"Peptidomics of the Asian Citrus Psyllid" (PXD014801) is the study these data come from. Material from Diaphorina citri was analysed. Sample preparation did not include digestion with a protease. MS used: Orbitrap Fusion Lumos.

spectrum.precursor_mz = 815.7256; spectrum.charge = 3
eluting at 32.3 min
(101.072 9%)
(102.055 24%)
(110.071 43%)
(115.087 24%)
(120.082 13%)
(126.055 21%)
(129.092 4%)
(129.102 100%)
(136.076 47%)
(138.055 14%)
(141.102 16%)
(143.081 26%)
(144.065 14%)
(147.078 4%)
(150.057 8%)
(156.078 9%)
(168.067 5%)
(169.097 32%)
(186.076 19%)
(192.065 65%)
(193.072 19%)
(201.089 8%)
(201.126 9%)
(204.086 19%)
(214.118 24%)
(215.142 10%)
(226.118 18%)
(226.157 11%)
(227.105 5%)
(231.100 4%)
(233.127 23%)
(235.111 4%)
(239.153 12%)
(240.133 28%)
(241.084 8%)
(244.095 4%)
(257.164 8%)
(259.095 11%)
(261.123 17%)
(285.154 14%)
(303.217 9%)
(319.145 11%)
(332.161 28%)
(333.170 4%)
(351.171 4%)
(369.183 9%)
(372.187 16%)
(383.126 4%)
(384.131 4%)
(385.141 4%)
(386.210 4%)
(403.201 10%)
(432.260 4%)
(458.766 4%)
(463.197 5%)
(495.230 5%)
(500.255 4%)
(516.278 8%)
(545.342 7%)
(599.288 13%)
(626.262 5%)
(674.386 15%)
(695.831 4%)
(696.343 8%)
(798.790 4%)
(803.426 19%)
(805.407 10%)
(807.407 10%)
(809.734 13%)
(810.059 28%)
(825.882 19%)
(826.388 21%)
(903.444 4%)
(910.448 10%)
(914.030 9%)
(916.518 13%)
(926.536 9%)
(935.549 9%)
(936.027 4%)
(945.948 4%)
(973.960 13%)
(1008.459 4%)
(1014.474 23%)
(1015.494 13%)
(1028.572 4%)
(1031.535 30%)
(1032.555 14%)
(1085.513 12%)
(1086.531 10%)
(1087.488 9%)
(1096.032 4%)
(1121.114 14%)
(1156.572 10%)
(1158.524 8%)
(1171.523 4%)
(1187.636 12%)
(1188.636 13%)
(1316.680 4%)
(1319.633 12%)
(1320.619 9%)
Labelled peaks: 303.217 -> y2 +RK | 432.260 -> y3 +E | 545.342 -> y4 +L | 674.386 -> y5 +E | 803.426 -> y6 +E | 916.518 -> y7 +L | 458.766 -> y7++ | 1031.535 -> y8 +D | 516.278 -> y8++ | 1187.636 -> y10 +GV | 1316.680 -> y11 +E | 973.960 -> y17++ | 257.164 -> b2 +QK | 386.210 -> b3 +E | 129.102 -> y1-H2O | 239.153 -> b2-H2O | 240.133 -> b2-NH3 | 120.082 -> b2-H2O++ | 369.183 -> b3-NH3 | 101.072 -> a1 | 809.734 -> p-H2O+++ | 810.059 -> p-NH3+++ | 102.055 -> immonium E | 1188.636 -> y10 13C
Putative peptide: QKELGGEEEEEGVDLEELERK (near certain)
Theoretical neutral mass: 2444.1555 Da
Precursor mass error: -0.2 ppm
Share of listed intensity explained: 30%
Bonds covered: 12 of 20
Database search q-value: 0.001
Precursor neutral mass: 2444.155 Da
Residues whose order the peaks leave open: Q1-K2, G5-E10, G12-V13, R20-K21